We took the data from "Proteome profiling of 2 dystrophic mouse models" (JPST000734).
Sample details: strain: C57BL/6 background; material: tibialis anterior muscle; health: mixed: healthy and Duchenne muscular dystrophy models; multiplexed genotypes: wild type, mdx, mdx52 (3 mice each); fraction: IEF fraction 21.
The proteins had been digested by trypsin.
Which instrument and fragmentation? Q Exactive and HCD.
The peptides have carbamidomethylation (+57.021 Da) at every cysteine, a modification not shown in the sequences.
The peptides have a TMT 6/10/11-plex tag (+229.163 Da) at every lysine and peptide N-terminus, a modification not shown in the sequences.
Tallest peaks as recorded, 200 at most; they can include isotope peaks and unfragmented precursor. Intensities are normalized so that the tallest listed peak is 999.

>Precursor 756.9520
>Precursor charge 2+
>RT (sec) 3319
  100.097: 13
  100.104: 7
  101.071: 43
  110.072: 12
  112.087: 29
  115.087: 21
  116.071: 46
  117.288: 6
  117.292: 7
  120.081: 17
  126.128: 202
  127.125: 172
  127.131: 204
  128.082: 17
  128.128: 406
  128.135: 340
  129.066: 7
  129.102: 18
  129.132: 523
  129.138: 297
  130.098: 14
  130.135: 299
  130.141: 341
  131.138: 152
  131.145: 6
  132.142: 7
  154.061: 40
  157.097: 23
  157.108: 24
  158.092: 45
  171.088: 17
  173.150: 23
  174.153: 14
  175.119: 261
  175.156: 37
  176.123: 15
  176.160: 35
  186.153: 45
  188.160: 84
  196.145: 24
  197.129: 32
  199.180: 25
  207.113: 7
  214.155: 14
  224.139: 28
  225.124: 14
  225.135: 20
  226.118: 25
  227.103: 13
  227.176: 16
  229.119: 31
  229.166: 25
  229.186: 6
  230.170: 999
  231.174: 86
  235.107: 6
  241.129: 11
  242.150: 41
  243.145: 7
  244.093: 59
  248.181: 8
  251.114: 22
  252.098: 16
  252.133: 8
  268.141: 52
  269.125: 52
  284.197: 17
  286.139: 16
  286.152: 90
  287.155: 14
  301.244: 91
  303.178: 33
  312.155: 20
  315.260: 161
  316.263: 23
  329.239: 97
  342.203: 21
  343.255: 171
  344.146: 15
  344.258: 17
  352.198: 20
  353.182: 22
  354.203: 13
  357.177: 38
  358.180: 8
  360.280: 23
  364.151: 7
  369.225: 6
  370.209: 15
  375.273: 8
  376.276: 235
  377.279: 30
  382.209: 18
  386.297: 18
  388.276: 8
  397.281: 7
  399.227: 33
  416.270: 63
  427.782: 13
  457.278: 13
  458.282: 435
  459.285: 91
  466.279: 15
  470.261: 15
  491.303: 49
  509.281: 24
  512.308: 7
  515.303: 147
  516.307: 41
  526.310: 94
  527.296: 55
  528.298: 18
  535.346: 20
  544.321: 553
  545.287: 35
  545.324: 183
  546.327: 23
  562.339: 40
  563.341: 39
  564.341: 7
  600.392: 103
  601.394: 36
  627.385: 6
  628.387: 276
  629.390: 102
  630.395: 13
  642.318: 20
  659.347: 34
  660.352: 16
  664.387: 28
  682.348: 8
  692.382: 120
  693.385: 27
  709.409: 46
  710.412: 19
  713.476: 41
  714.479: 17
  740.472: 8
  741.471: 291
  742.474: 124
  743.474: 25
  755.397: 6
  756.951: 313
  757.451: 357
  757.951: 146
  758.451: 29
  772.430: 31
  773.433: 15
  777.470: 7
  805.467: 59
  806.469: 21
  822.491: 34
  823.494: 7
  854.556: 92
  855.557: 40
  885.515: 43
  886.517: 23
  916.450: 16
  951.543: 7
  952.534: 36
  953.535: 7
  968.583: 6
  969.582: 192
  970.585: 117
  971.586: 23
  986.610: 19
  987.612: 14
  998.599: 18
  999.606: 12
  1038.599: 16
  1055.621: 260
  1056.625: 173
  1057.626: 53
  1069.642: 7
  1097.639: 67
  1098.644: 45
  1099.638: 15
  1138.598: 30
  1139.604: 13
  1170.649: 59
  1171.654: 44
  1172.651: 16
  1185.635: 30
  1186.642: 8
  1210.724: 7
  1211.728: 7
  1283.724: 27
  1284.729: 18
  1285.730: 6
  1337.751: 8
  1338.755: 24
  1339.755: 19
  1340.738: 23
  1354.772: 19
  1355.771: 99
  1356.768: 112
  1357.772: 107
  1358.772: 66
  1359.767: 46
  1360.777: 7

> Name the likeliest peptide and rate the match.
IDGLLIDQIQR (secure)

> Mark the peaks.
175.119 = y1+, 303.178 = y2+, 544.321 = y4+, 659.347 = y5+, 772.430 = y6+, 885.515 = y7+, 998.599 = y8+, 1055.621 = y9+, 1170.649 = y10+, 343.255 = b1+, 458.282 = b2+, 515.303 = b3+, 628.387 = b4+, 741.471 = b5+, 854.556 = b6+, 969.582 = b7+, 1097.639 = b8+, 1210.724 = b9+, 157.108 = y1-H2O+, 158.092 = y1-NH3+, 286.152 = y2-NH3+, 526.310 = y4-H2O+, 527.296 = y4-NH3+, 642.318 = y5-NH3+, 1038.599 = y9-NH3+, 315.260 = a1+, 600.392 = a4+, 713.476 = a5+, 1069.642 = a8+, 756.951 = parent++, 199.180 = internal-LL-CO, 214.155 = internal-QI-CO, 227.176 = internal-LL, 229.119 = internal-ID, 242.150 = internal-QI, 244.093 = internal-DQ, 284.197 = internal-GLL, 286.139 = internal-DGL, 342.203 = internal-LID, 357.177 = internal-IDQ, 370.209 = internal-QIQ, 397.281 = internal-GLLI, 399.227 = internal-DGLL, 470.261 = internal-LIDQ, 101.071 = imm. Q, 112.087 = imm. R-NH3, 230.170 = intact tag, 126.128 = tag reporter, 127.125 = tag reporter, 127.131 = tag reporter, 128.128 = tag reporter, 128.135 = tag reporter, 129.132 = tag reporter, 129.138 = tag reporter, 130.135 = tag reporter, 130.141 = tag reporter, 131.138 = tag reporter, 131.145 = tag reporter, 132.142 = tag reporter isotope, 176.123 = y1+ isotope, 231.174 = intact tag isotope, 287.155 = y2-NH3+ isotope, 316.263 = a1+ isotope, 344.258 = b1+ isotope, 358.180 = internal-IDQ isotope, 459.285 = b2+ isotope, 516.307 = b3+ isotope, 528.298 = y4-NH3+ isotope, 545.324 = y4+ isotope, 546.327 = y4+ 2nd isotope, 601.394 = a4+ isotope, 629.390 = b4+ isotope, 630.395 = b4+ 2nd isotope, 660.352 = y5+ isotope, 714.479 = a5+ isotope, 742.474 = b5+ isotope, 743.474 = b5+ 2nd isotope, 757.451 = parent++ isotope, 757.951 = parent++ 2nd isotope, 758.451 = parent++ 3rd isotope, 773.433 = y6+ isotope, 855.557 = b6+ isotope, 886.517 = y7+ isotope, 970.585 = b7+ isotope, 971.586 = b7+ 2nd isotope, 999.606 = y8+ isotope, 1056.625 = y9+ isotope, 1057.626 = y9+ 2nd isotope, 1098.644 = b8+ isotope, 1099.638 = b8+ 2nd isotope, 1171.654 = y10+ isotope, 1172.651 = y10+ 2nd isotope, 1211.728 = b9+ isotope

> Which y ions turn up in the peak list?
y1, y2, y4, y5, y6, y7, y8, y9 and y10.